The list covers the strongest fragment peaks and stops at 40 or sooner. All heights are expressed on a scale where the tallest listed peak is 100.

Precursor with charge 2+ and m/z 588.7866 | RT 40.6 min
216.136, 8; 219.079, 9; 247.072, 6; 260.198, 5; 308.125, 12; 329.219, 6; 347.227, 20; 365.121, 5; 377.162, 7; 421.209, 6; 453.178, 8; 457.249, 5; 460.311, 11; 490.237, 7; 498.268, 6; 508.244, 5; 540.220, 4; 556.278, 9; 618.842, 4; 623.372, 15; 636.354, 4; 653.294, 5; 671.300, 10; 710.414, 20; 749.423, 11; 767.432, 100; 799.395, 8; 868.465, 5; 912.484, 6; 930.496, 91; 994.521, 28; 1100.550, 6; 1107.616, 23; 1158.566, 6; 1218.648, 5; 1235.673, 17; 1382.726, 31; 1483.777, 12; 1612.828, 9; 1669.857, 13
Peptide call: DMYGSYISKL
ID confidence: 0.99
Alternative assignments: none in contention
PTMs: none
Theoretical neutral mass: 1175.5533 Da
Explained intensity: 57%
Precursor neutral mass: 1175.559 Da
Order taken from the database: D1-M2, K9-L10
Assigned peaks: 767.432 = y7, 930.496 = y8, 347.227 = y3, 710.414 = y6, 623.372 = y5, 308.125 = YGS internal, 460.311 = y4, 749.423 = y7-H2O, 219.079 = a2, 216.136 = SK internal, 912.484 = y8-H2O, 329.219 = y3-H2O, 421.209 = GSYI internal, 247.072 = b2, 260.198 = y2

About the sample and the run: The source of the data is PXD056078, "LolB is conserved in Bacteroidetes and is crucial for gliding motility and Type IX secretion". Organism: Flavobacterium johnsoniae. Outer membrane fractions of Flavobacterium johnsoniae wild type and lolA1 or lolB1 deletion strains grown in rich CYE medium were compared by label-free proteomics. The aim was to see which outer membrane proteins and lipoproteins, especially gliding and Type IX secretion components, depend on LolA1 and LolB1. Enzymatic digestion was performed using trypsin. Measurements were performed with timsTOF Pro as the instrument.